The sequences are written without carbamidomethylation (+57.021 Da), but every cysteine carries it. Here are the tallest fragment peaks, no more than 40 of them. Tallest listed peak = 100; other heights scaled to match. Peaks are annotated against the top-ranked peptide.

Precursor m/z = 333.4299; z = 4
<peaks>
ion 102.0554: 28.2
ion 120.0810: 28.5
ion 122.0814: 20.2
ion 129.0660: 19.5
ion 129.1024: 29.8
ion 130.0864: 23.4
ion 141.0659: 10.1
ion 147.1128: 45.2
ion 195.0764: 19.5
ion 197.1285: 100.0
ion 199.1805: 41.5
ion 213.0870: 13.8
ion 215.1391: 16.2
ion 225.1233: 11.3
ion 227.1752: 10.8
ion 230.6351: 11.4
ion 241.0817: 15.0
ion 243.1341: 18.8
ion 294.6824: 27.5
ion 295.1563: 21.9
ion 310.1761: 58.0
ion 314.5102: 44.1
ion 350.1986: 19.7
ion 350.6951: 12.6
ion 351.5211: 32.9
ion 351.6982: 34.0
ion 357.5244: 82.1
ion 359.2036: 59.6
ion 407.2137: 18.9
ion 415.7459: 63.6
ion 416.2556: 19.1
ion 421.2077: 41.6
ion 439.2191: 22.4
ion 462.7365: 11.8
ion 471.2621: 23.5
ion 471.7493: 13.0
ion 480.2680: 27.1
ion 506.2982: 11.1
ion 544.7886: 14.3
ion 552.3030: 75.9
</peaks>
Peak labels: y(1) = 147.1128, y(4)²⁺ = 294.6824, y(5)²⁺ = 359.2036, y(6)²⁺ = 415.7459, y(7)²⁺ = 480.2680, y(8)²⁺ = 544.7886, b(2) = 243.1341, y(1)-H2O = 129.1024, y(1)-NH3 = 130.0864, y(5)-H2O²⁺ = 350.1986, y(7)-H2O²⁺ = 471.2621, y(7)-NH3²⁺ = 471.7493, b(2)-H2O = 225.1233, a(1) = 102.0554, a(2) = 215.1391
Proposed peptides:
- ELEELERERK [0.99]
Formula: C55H95N17O21 | Calculated monoisotopic mass: 1329.6888 Da | Precursor mass error: +1.2 ppm | Bonds covered: 6 of 9 | Measured neutral mass: 1329.690 Da | Stretches of unproven order: E1-L2, R7-R9

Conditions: The sample was obtained from Homo sapiens. Recorded for this sample: material: colorectal tissue, microdissected cells (FFPE); clinical group: adenoma. Peptides were generated by digestion with trypsin. Fragmentation technique: HCD.